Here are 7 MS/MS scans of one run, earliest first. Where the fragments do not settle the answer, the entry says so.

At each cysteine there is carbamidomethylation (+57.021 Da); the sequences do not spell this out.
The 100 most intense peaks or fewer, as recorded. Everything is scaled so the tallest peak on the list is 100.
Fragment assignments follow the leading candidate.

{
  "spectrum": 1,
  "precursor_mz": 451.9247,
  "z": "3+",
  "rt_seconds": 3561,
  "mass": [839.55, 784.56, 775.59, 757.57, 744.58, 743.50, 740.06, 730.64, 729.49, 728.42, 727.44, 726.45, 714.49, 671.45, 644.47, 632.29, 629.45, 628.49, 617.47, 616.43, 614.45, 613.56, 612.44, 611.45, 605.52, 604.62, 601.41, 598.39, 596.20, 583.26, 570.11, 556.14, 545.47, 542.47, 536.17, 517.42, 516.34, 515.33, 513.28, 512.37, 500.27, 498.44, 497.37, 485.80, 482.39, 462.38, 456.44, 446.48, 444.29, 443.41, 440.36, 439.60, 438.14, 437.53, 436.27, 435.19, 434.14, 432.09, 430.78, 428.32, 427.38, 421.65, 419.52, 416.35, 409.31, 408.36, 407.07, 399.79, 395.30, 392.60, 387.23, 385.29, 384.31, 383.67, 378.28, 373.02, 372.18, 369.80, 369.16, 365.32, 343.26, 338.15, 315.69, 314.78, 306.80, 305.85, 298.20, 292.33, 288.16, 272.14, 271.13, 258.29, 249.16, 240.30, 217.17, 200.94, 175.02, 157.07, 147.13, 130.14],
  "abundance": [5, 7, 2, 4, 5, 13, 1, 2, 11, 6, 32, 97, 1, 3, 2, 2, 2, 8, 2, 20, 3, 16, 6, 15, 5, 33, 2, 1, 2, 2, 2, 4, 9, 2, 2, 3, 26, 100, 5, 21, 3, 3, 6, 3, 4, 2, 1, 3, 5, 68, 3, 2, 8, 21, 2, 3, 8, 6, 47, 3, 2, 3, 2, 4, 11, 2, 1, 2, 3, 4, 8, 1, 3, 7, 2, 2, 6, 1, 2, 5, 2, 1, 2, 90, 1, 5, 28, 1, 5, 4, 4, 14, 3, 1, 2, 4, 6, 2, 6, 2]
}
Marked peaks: 147.13 [y1], 515.33 [y4], 258.29 [y4^2+], 628.49 [y5], 314.78 [y5^2+], 743.50 [y6], 485.80 [y9^2+], 542.47 [y10^2+], 271.13 [b2], 384.31 [b3], 512.37 [b5], 726.45 [b7], 839.55 [b8], 604.62 [b11^2+], 497.37 [y4-18], 513.28 [b5 isotope], 516.34 [y4 isotope], 629.45 [y5 isotope], 727.44 [b7 isotope], 744.58 [y6 isotope]
Candidate sequences:
1. (carb)-ARIAGVDIPRDK, probability 85%
Formula: C57H100N20O18
Share of listed intensity explained: 50%
Backbone bonds with an ion: 7 of 11
Source protein: Small ribosomal subunit protein uS13 (rpsM, P20282)
Species: Bacillus subtilis

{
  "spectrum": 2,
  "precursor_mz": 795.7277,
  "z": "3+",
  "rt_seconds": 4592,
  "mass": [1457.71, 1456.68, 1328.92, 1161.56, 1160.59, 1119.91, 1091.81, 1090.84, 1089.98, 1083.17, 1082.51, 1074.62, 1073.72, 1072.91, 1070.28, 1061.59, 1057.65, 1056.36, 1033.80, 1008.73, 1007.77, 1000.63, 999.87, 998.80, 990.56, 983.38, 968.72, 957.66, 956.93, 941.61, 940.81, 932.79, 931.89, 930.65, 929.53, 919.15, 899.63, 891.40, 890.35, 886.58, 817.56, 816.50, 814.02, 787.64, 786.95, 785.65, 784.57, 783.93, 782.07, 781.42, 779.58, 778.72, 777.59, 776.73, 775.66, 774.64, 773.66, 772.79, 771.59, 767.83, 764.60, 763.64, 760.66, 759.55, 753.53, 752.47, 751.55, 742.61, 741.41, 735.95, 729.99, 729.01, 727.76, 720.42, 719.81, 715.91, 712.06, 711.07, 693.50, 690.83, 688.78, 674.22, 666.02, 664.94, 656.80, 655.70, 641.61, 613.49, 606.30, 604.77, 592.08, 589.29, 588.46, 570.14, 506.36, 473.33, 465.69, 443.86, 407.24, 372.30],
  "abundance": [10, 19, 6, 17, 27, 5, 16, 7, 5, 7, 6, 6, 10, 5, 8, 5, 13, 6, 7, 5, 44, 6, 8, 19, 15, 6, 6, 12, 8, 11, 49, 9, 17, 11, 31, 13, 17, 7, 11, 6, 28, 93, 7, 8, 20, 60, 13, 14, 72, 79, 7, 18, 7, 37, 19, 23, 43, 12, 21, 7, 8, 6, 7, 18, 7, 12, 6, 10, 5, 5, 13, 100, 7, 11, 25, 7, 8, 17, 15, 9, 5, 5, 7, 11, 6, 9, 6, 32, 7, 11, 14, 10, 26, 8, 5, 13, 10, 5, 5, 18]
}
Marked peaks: 372.30 [y4], 473.33 [y5], 588.46 [y6], 759.55 [y7], 816.50 [y8], 929.53 [y9], 1057.65 [y11], 613.49 [y13^2+], 782.07 [y16^2+], 940.81 [y19^2+], 1033.80 [y21^2+], 407.24 [b4], 506.36 [b5], 1160.59 [b11], 664.94 [b13^2+], 693.50 [b14^2+], 1456.68 [b15], 729.01 [b15^2+], 785.65 [b16^2+], 814.02 [b17^2+], 899.63 [b18^2+], 956.93 [b19^2+], 1007.77 [b20^2+], 1091.81 [b22^2+], 776.73 [b16-18^2+], 760.66 [y7 isotope], 817.56 [y8 isotope], 930.65 [y9 isotope], 1161.56 [b11 isotope], 1457.71 [b15 isotope]
Candidate sequences:
1. FGDSVTTDHISPAGAIGK(carb)DTPAGK, probability 90%
Formula: C102H161N29O37
Share of listed intensity explained: 51%
Backbone bonds with an ion: 14 of 23
Source protein: Aconitate hydratase A (citB, P09339)
Species: Bacillus subtilis

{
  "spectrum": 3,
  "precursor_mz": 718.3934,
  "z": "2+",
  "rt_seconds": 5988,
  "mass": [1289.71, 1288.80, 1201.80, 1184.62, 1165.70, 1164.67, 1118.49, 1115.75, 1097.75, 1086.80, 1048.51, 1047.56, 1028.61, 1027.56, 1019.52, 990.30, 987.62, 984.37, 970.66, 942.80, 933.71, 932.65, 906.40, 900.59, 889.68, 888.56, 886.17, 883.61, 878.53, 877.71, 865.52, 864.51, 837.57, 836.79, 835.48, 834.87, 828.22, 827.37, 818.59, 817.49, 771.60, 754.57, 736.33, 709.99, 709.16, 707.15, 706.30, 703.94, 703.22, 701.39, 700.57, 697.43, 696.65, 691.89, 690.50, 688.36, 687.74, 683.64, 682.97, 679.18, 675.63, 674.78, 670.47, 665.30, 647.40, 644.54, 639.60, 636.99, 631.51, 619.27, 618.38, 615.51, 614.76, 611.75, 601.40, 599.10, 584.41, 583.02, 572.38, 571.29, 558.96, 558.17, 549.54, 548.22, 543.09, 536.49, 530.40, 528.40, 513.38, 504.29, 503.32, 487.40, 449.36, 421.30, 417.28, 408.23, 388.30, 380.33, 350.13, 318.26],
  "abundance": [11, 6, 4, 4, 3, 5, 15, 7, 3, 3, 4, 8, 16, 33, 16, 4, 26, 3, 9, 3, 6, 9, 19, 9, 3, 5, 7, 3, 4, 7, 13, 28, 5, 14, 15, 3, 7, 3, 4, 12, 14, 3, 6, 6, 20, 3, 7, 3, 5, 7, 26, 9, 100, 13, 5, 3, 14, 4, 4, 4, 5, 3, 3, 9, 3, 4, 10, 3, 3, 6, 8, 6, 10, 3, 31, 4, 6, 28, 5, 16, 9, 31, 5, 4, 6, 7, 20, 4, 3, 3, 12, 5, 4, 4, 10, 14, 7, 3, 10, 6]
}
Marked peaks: 318.26 [y2], 417.28 [y3], 530.40 [y4], 601.40 [y5], 700.57 [y6], 771.60 [y7], 900.59 [y8], 987.62 [y9], 1201.80 [y11], 350.13 [b3], 449.36 [b4], 665.30 [b6], 736.33 [b7], 835.48 [b8], 906.40 [b9], 1019.52 [b10], 1118.49 [b11], 1289.71 [b12], 513.38 [y4-17], 584.41 [y5-17], 754.57 [y7-17], 883.61 [y8-17], 970.66 [y9-17], 817.49 [b8-18], 421.30 [a4], 701.39 [y6 isotope], 818.59 [b8-18 isotope]
Candidate sequences:
1. AYDVSEAVALVK(carb)K, probability 90%
Formula: C64H106N16O21
Share of listed intensity explained: 32%
Backbone bonds with an ion: 11 of 12
Source protein: Large ribosomal subunit protein uL1 (rplA, Q06797)
Species: Bacillus subtilis

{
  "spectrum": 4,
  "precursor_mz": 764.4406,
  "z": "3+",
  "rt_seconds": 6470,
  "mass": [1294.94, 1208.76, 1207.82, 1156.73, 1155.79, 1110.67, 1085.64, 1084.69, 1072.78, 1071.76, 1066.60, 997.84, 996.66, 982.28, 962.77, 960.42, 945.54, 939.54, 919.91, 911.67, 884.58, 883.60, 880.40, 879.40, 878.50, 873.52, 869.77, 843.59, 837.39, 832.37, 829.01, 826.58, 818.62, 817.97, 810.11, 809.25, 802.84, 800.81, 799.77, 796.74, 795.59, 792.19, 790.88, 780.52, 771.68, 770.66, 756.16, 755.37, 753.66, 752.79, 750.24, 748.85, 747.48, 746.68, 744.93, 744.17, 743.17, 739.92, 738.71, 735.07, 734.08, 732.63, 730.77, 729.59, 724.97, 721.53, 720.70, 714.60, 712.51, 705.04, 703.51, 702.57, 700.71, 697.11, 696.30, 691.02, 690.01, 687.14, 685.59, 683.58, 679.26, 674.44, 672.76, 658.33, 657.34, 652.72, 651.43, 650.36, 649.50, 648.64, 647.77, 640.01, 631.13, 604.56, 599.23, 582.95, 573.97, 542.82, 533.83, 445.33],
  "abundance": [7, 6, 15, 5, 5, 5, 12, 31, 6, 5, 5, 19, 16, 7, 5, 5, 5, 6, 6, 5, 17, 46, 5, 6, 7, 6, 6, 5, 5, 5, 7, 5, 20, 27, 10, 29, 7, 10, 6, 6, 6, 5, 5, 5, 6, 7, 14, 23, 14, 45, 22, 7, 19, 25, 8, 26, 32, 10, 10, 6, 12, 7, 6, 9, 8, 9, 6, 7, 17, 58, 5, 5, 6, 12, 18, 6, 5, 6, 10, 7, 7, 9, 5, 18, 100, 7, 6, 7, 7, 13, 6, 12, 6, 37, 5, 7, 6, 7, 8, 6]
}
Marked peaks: 445.33 [y4], 657.34 [y6], 883.60 [y8], 996.66 [y9], 1110.67 [y10], 1207.82 [y11], 604.56 [y11^2+], 911.67 [y17^2+], 712.51 [b6], 826.58 [b8], 1084.69 [b10], 648.64 [b12^2+], 705.04 [b13^2+], 817.97 [b15^2+], 809.25 [b15-18^2+], 658.33 [y6 isotope], 884.58 [y8 isotope], 1085.64 [b10 isotope], 1208.76 [y11 isotope]
Candidate sequences:
1. RVTLELGGK(carb)SPNILLPDANLK, probability 85%
Formula: C101H175N29O31
Share of listed intensity explained: 39%
Backbone bonds with an ion: 9 of 20
Source protein: Putative aldehyde dehydrogenase DhaS (dhaS, O34660)
Species: Bacillus subtilis

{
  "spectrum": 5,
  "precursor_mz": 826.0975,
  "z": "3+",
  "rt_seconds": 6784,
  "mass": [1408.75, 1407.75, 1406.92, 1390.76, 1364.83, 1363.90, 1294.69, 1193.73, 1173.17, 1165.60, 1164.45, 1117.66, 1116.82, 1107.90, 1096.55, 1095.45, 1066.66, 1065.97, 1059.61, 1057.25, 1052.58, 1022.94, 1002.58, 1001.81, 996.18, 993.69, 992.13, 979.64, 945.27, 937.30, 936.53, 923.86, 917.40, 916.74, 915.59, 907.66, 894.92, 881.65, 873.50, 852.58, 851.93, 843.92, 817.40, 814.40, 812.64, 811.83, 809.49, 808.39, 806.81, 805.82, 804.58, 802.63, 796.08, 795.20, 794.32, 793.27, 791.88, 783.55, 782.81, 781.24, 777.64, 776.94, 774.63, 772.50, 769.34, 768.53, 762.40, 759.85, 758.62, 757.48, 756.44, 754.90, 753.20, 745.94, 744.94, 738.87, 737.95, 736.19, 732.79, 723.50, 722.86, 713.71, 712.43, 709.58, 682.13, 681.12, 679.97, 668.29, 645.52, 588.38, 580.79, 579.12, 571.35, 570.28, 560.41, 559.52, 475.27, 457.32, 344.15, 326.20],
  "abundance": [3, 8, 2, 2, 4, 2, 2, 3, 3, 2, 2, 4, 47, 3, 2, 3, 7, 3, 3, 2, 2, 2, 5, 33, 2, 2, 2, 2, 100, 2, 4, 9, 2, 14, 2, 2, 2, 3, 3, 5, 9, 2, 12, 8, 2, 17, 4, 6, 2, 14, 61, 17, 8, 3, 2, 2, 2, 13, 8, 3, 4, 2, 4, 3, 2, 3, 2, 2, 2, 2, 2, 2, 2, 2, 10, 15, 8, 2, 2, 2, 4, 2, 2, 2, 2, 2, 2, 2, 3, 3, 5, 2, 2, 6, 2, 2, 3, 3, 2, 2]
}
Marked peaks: 681.12 [y11^2+], 737.95 [y12^2+], 802.63 [y13^2+], 851.93 [y14^2+], 916.74 [y15^2+], 945.27 [y16^2+], 1001.81 [y17^2+], 1116.82 [y19^2+], 744.94 [y19^3+], 1173.17 [y20^2+], 782.81 [y20^3+], 475.27 [b4], 588.38 [b5], 873.50 [b8], 923.86 [b16^2+], 738.87 [y19-18^3+], 570.28 [b5-18], 756.44 [b7-18], 571.35 [b5-18 isotope]
Candidate sequences:
1. MLTEIGEVENAEPYIRAK(carb)LEK, probability 60%

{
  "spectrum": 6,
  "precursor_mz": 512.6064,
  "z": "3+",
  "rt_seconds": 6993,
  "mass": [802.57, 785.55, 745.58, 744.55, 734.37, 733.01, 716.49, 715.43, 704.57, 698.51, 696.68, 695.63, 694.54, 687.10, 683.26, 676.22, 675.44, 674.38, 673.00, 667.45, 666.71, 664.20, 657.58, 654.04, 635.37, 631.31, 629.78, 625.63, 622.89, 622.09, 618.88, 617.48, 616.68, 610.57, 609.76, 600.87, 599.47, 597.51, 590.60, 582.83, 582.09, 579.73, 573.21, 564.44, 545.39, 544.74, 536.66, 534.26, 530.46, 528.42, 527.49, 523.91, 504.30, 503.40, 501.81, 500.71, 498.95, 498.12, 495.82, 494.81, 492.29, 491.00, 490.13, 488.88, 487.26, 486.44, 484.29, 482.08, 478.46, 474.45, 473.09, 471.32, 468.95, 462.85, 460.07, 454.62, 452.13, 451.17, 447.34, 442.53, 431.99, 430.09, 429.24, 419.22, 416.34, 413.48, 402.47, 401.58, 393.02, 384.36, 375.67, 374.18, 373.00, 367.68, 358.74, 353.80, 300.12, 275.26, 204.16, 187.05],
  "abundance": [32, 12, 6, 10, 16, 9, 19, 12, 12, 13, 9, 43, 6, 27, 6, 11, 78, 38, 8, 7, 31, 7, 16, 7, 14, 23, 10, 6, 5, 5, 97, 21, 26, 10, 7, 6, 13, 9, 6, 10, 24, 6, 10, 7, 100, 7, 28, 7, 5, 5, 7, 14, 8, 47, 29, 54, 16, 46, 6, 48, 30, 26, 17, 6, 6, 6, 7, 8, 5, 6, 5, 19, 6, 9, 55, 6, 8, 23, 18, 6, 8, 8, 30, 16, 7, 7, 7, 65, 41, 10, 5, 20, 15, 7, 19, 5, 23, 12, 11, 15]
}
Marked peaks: 204.16 [y2], 275.26 [y3], 374.18 [y4], 545.39 [y5], 674.38 [y6], 802.57 [y7], 401.58 [y7^2+], 618.88 [y11^2+], 675.44 [y12^2+], 733.01 [y13^2+], 187.05 [b2], 300.12 [b3], 447.34 [b4], 534.26 [b5], 635.37 [b6], 734.37 [b7], 431.99 [b8^2+], 582.09 [b10^2+], 631.31 [b11^2+], 695.63 [b13^2+], 429.24 [b4-18], 430.09 [b4-18 isotope]
Candidate sequences:
1. ADLFSTVQEK(carb)VAGK, probability 85%
Formula: C67H110N18O23
Share of listed intensity explained: 39%
Backbone bonds with an ion: 13 of 13
Source protein: Phosphate acetyltransferase (pta, P39646)
Species: Bacillus subtilis

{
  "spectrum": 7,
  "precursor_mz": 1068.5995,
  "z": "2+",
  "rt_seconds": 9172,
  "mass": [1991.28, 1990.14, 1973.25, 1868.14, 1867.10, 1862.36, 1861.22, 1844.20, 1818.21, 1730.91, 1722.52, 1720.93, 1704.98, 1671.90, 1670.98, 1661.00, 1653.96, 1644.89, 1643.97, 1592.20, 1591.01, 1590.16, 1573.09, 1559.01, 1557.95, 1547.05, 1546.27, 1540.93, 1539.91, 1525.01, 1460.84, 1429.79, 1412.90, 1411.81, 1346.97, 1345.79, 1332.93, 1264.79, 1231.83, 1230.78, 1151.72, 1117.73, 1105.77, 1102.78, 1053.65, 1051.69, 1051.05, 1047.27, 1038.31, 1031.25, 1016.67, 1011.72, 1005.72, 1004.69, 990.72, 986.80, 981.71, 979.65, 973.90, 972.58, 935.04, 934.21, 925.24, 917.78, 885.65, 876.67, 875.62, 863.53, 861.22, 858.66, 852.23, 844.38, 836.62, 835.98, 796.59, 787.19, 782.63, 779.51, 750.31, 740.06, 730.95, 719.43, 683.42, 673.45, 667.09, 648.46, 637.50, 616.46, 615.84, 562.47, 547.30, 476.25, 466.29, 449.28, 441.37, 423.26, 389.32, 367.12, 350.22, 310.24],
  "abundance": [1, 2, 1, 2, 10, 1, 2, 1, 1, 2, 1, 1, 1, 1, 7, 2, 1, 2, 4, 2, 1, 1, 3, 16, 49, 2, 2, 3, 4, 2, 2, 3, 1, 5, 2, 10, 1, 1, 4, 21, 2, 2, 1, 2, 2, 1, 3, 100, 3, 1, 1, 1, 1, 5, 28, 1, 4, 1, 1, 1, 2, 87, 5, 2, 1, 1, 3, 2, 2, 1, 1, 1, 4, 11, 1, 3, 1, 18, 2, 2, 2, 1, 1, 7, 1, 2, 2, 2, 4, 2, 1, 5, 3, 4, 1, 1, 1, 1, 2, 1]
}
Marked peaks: 476.25 [y4], 875.62 [y8], 1004.69 [y9], 1117.73 [y10], 1230.78 [y11], 615.84 [y11^2+], 1345.79 [y12], 673.45 [y12^2+], 730.95 [y13^2+], 1557.95 [y14], 779.51 [y14^2+], 1670.98 [y15], 835.98 [y15^2+], 1867.10 [y17], 934.21 [y17^2+], 990.72 [y18^2+], 466.29 [b4], 1661.00 [b15], 1861.22 [b17], 1990.14 [b18], 1539.91 [y14-18], 925.24 [y17-18^2+], 981.71 [y18-18^2+], 562.47 [b5-17], 1643.97 [b15-17], 876.67 [y8 isotope], 1005.72 [y9 isotope], 1231.83 [y11 isotope], 1346.97 [y12 isotope], 1559.01 [y14 isotope], 1644.89 [b15-17 isotope], 1671.90 [y15 isotope], 1862.36 [b17 isotope], 1868.14 [y17 isotope], 1991.28 [b18 isotope]
Candidate sequences:
1. (carb)-ILPVLPDDLIERATASLEK, probability 85%
Formula: C95H162N24O31
Share of listed intensity explained: 61%
Backbone bonds with an ion: 13 of 18
Source protein: NADH dehydrogenase-like protein YjlD (yjlD, P80861)
Species: Bacillus subtilis

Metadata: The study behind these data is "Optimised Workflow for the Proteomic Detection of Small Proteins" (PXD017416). The material is from Bacillus subtilis subsp. subtilis str. 168. Sample conditions: strain: 168 trp+; material: cells; extract: Lys-C digest; method: LTQ Orbitrap Elite, CID. Ions fragmented via CID. The fragment scans are low resolution (about ±0.5 m/z).